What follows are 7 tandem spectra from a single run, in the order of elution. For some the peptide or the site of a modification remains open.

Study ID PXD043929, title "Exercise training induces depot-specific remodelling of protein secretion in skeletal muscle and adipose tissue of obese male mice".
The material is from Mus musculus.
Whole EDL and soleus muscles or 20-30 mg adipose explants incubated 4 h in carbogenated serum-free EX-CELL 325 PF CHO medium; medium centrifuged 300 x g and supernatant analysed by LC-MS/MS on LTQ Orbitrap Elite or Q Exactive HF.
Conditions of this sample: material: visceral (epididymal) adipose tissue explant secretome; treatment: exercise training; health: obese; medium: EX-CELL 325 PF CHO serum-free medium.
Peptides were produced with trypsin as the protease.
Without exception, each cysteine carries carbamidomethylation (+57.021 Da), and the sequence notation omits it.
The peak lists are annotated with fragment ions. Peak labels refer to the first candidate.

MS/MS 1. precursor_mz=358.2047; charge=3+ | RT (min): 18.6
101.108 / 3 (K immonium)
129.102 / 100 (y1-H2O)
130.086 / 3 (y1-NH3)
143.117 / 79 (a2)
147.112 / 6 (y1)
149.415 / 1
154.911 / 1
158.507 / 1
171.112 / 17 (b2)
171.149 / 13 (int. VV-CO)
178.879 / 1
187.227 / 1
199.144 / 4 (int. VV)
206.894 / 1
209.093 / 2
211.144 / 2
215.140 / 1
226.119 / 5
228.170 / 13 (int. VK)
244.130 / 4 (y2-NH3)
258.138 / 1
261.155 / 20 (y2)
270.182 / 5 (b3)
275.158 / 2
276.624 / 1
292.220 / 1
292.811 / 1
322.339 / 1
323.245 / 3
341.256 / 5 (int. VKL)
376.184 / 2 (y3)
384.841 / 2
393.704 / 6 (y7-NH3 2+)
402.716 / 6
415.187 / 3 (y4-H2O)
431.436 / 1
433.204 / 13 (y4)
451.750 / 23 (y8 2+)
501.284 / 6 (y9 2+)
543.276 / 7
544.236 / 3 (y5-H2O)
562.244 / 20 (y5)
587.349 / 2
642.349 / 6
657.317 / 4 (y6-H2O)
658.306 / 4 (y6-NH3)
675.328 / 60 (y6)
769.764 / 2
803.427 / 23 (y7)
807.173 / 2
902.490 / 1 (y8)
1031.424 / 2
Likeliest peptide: AVVKLEGDNK, probability 99%
Theoretical neutral mass: 1071.5924 Da
Matched intensity: 88%
Order not fixed by the main ion series: none

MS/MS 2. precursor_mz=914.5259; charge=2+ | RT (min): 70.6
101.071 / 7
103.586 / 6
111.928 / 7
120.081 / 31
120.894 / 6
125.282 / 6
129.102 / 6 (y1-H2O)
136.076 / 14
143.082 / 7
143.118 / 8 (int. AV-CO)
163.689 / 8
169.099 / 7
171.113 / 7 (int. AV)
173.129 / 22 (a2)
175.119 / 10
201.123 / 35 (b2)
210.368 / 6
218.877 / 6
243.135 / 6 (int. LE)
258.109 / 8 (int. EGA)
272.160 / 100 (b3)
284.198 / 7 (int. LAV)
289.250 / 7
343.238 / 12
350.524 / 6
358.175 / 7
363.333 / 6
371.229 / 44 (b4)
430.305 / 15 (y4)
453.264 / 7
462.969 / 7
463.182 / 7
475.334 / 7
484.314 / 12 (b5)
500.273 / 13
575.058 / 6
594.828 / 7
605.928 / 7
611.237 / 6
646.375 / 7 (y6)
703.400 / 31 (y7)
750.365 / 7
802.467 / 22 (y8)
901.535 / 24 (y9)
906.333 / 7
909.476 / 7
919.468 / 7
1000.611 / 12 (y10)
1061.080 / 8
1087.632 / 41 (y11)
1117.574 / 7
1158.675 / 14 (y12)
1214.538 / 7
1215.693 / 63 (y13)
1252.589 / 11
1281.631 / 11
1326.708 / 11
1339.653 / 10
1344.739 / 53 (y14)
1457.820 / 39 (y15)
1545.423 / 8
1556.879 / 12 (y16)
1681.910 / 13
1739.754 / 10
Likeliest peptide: SLAVLEGASVVVGTDGLIK, probability 99%
Theoretical neutral mass: 1827.0353 Da
Matched intensity: 63%
Order not fixed by the main ion series: S1-L2, T14-D15, G16-K19

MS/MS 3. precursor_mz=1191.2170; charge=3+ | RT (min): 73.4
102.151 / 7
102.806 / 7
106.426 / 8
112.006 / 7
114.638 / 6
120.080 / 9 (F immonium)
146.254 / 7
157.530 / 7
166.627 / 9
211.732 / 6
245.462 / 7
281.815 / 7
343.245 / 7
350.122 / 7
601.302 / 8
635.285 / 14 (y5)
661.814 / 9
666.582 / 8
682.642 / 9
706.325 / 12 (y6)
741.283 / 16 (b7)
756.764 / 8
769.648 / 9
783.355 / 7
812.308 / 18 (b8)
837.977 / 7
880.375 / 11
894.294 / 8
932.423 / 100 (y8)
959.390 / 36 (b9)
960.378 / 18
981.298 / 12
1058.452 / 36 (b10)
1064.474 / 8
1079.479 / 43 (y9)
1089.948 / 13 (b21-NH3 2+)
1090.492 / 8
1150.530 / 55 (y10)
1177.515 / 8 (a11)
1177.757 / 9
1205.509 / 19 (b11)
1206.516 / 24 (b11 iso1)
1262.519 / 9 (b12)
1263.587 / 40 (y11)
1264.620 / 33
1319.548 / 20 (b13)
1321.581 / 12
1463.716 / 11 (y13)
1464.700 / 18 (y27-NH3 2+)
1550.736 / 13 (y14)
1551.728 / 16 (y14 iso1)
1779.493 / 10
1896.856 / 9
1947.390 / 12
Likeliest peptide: ADHSSENAFVFGGPFLTDESSLLAFPEATEEEK, probability 85%
Theoretical neutral mass: 3570.6315 Da
Matched intensity: 63%
Order not fixed by the main ion series: A1-N7, P14-E19, S21-L22, P26-E27, T29-K33

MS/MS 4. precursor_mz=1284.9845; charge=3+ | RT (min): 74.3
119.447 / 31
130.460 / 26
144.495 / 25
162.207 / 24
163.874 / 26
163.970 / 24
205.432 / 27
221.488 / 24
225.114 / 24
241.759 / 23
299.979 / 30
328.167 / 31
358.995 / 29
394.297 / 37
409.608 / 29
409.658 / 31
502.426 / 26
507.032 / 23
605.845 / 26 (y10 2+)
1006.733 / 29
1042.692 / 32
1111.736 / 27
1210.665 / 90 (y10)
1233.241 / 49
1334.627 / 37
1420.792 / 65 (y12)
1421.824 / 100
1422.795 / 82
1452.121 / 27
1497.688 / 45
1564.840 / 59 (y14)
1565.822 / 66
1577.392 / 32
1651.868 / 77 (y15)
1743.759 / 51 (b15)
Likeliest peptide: LLTDQAVDKDSFYCSPFTISGSPLPYTFITVEIK, probability 60%

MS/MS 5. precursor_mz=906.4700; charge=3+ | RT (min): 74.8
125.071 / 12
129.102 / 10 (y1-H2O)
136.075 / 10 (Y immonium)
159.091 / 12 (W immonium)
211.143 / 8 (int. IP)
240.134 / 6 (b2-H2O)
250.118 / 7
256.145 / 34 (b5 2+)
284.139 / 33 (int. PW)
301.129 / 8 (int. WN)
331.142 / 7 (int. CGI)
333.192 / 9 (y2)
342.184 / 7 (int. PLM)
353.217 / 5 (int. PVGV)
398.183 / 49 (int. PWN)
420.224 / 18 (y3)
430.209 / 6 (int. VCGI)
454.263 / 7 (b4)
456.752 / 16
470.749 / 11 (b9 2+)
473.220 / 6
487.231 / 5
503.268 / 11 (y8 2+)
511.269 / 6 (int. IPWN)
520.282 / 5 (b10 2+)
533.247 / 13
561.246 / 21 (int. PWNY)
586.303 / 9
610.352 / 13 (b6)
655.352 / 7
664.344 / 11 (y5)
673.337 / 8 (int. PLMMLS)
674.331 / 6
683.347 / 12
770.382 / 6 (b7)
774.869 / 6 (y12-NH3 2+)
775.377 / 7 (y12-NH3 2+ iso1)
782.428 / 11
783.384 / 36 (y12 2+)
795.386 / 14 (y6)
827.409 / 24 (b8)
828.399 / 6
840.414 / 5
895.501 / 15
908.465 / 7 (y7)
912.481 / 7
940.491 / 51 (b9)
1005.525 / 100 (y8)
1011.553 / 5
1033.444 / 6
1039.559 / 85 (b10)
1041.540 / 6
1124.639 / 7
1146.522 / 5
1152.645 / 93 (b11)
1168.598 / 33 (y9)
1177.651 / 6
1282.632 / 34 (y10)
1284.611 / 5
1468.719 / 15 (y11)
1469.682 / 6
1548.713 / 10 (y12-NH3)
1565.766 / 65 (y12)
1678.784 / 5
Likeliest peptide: KEPVGVCGIVIPWNYPLMMLSWK, probability 99%
Theoretical neutral mass: 2716.3943 Da
Matched intensity: 83%
Order not fixed by the main ion series: K1-V4, M19-L20, W22-K23

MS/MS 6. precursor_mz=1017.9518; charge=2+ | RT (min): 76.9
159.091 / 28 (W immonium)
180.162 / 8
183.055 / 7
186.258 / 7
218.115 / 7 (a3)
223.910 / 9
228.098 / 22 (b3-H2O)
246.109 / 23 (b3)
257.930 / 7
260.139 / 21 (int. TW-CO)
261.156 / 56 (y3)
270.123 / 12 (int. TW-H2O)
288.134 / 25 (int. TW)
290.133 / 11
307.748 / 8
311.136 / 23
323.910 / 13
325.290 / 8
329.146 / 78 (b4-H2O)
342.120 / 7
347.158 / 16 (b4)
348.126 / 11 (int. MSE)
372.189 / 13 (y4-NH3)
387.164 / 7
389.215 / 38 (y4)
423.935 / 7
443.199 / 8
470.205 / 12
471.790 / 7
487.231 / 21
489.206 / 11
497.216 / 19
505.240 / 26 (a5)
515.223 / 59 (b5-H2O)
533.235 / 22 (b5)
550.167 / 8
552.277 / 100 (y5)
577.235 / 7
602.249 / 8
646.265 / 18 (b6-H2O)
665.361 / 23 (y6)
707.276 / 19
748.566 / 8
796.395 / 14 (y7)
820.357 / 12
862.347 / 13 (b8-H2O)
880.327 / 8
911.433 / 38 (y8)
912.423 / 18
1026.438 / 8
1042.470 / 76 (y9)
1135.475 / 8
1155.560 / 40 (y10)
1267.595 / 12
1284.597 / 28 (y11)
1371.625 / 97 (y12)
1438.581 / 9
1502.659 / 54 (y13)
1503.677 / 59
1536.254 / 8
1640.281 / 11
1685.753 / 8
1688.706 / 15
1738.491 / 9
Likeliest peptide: SGTTWMSEIMDMIYQGGK, probability 99%
Theoretical neutral mass: 2033.8897 Da
Matched intensity: 69%
Order not fixed by the main ion series: S1-T3, G16-K18

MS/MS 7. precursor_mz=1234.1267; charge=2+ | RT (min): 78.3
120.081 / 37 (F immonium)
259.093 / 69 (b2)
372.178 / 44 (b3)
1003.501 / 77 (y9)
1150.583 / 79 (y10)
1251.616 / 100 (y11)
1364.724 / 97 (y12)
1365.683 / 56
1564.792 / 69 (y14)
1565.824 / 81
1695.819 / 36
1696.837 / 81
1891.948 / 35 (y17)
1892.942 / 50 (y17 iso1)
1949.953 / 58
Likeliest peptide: EEIFGPVMSILTFGTEAEVLER, probability 90%
Theoretical neutral mass: 2466.2352 Da
Matched intensity: 68%
Order not fixed by the main ion series: F4-G5, P6-M8, S9-I10, G14-R22